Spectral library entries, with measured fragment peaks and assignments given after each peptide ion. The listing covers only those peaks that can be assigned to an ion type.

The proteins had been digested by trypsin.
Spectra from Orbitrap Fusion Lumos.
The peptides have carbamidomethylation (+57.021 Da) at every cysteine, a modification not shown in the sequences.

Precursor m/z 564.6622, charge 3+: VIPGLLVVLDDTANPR
155.081 | 0.22 <int. PG>; 171.149 | 0.09 <int. VV-CO>
175.118 | 0.29 <y1>; 185.164 | 0.98 <a2>
199.143 | 0.08 <int. VV>; 201.123 | 0.25 <int. LD-CO>
213.159 | 0.32 <b2>; 227.175 | 0.08 <int. LL>
229.119 | 0.21 <int. LD>; 255.146 | 0.16 <y2-NH3>
268.165 | 0.67 <int. IPG>; 272.169 | 0.32 <y2>
312.228 | 0.07 <int. LVV>; 344.145 | 0.07 <int. LDD>
367.235 | 0.08 <b4>; 381.250 | 0.65 <int. IPGL>
386.215 | 0.12 <y3>; 452.321 | 0.19 <a5>
457.249 | 0.33 <y4>; 480.318 | 0.83 <b5>
558.300 | 0.48 <y5>; 579.386 | 0.57 <int. PGLLVV>
593.403 | 0.07 <b6>; 655.313 | 0.08 <y6-H2O>
673.326 | 0.55 <y6>; 692.470 | 0.22 <b7>
770.339 | 0.19 <y7-H2O>; 788.353 | 1.00 <y7>
883.424 | 0.11 <y8-H2O>; 901.436 | 0.71 <y8>
1000.504 | 0.52 <y9>; 1099.573 | 0.33 <y10>
Confidence: very strong

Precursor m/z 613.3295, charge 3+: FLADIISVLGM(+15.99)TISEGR
159.112 | 0.17 <int. SV-CO>; 173.129 | 0.16 <int. IS-CO>
175.119 | 0.39 <y1>; 183.112 | 0.10 <int. IS-H2O>
187.107 | 0.13 <int. SV>; 187.145 | 0.17 <int. TI-CO>
197.129 | 0.14 <int. TI-H2O>; 201.123 | 0.31 <int. IS>
205.064 | 0.14 <int. GM(+15.99)>; 215.139 | 0.17 <int. TI>
229.118 | 0.17 <int. DI>; 232.140 | 0.28 <y2>
233.165 | 1.00 <a2>; 261.160 | 0.49 <b2>
300.155 | 0.34 <int. LAD>; 342.203 | 0.12 <int. DII>
361.185 | 0.19 <y3>; 413.240 | 0.21 <int. LADI>
447.223 | 0.32 <b4>; 448.216 | 0.82 <y4>
560.310 | 0.20 <b5>; 561.298 | 0.47 <y5>
662.344 | 0.67 <y6>; 745.382 | 0.16 <y14-NH3²⁺>
802.403 | 0.71 <y8-CH4SO>; 809.380 | 0.21 <y7>
866.408 | 0.80 <y8>; 915.486 | 0.37 <y9-CH4SO>
979.487 | 0.33 <y9>
Confidence: very strong

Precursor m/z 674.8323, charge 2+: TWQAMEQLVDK
129.102 | 0.35 <y1-H2O>; 130.086 | 0.14 <y1-NH3>
147.113 | 0.26 <y1>; 159.092 | 0.18 <imm W>
172.108 | 0.06 <int. QA-CO>; 200.103 | 0.09 <int. QA>
240.098 | 0.06 <int. EQ-H2O>; 242.150 | 0.06 <int. QL>
258.109 | 0.11 <int. EQ>; 260.140 | 1.00 <a2>
261.092 | 0.06 <int. ME>; 262.140 | 0.24 <y2>
288.135 | 0.56 <b2>; 315.145 | 0.06 <int. WQ>
341.219 | 0.08 <int. QLV>; 361.209 | 0.15 <y3>
371.194 | 0.07 <int. EQL>; 389.150 | 0.12 <int. MEQ>
416.193 | 0.11 <b3>; 460.187 | 0.11 <int. QAME>
474.293 | 0.16 <y4>; 502.234 | 0.07 <int. MEQL>
522.267 | 0.16 <y9-H2O²⁺>; 585.321 | 0.06 <y5-NH3>
602.351 | 0.14 <y5>; 713.379 | 0.06 <y6-H2O>
731.395 | 0.22 <y6>; 862.435 | 0.31 <y7>
933.471 | 0.63 <y8>; 1043.527 | 0.16 <y9-H2O>
1044.504 | 0.41 <y9-NH3>; 1061.531 | 0.51 <y9>
Confidence: very strong